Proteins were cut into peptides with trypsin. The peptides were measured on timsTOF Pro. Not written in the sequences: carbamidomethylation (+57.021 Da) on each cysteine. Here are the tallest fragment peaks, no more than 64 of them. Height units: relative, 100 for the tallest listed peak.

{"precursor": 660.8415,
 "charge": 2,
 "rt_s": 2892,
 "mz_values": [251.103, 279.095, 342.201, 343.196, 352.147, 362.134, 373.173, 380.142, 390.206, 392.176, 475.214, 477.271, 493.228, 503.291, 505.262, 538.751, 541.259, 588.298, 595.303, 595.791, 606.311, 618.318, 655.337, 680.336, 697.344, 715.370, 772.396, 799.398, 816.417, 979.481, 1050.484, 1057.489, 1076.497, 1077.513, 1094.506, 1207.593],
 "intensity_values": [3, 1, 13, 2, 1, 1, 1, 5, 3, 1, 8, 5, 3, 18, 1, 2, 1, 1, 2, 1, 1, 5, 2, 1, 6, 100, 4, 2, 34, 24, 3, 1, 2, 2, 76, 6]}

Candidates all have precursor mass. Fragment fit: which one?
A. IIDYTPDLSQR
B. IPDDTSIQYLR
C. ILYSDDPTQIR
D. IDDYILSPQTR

(A)

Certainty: near certain, 99%
Explained peaks: 390.206 -> y3 | 503.291 -> y4 | 618.318 -> y5 | 715.370 -> y6 | 816.417 -> y7 | 979.481 -> y8 | 1094.506 -> y9 | 1207.593 -> y10 | 342.201 -> b3 | 505.262 -> b4 | 606.311 -> b5 | 799.398 -> y7-NH3 | 1076.497 -> y9-H2O | 538.751 -> y9-H2O^2 | 595.791 -> y10-NH3^2 | 588.298 -> b5-H2O | 477.271 -> a4 | 251.103 -> DY-CO internal | 279.095 -> DY internal | 362.134 -> DYT-H2O internal | 380.142 -> DYT internal | 493.228 -> IDYT internal | 541.259 -> PDLSQ internal